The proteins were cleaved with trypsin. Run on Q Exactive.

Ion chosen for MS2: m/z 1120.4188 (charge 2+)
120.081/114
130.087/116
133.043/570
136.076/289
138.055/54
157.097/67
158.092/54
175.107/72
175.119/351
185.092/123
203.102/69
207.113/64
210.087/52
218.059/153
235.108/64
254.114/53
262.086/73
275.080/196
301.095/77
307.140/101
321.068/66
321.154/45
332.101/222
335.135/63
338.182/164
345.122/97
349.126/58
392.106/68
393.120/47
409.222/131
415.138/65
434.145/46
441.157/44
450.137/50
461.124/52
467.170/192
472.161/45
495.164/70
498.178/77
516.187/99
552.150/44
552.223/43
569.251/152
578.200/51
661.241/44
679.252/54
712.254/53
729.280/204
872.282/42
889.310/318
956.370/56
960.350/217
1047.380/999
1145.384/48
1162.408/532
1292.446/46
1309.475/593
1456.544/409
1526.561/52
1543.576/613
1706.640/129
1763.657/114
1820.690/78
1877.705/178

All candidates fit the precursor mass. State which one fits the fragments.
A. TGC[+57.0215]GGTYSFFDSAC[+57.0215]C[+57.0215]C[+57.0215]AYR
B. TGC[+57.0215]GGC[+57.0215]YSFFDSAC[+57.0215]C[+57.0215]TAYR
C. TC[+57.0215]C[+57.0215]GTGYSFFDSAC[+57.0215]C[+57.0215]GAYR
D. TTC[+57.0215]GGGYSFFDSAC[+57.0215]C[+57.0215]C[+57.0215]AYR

D, TTC[+57.0215]GGGYSFFDSAC[+57.0215]C[+57.0215]C[+57.0215]AYR. b and y ion matches: 13 for A, 4 for B, 4 for C and 17 for D.

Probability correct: 99%
Annotated peaks: 120.081: imm. F | 133.043: imm. C(cam) | 136.076: imm. Y | 158.092: y1-NH3 | 175.107: a2 | 175.119: y1 | 185.092: b2-H2O | 203.102: b2 | 207.113: internal SF-CO | 218.059: internal C[+57.0215]G | 235.108: internal SF | 262.086: internal TC[+57.0215] | 275.080: internal C[+57.0215]GG | 321.068: internal C[+57.0215]C[+57.0215] | 321.154: y2-NH3 | 332.101: internal C[+57.0215]GGG | 335.135: a3 | 338.182: y2 | 345.122: b3-H2O | 392.106: internal AC[+57.0215]C[+57.0215] | 409.222: y3 | 516.187: b6-H2O | 552.223: y4-NH3 | 569.251: y4 | 679.252: b7-H2O | 712.254: y5-NH3 | 729.280: y5 | 872.282: y6-NH3 | 889.310: y6 | 960.350: y7 | 1047.380: y8 | 1145.384: y9-NH3 | 1162.408: y9 | 1292.446: y10-NH3 | 1309.475: y10 | 1456.544: y11 | 1526.561: y12-NH3 | 1543.576: y12 | 1706.640: y13 | 1763.657: y14 | 1820.690: y15 | 1877.705: y16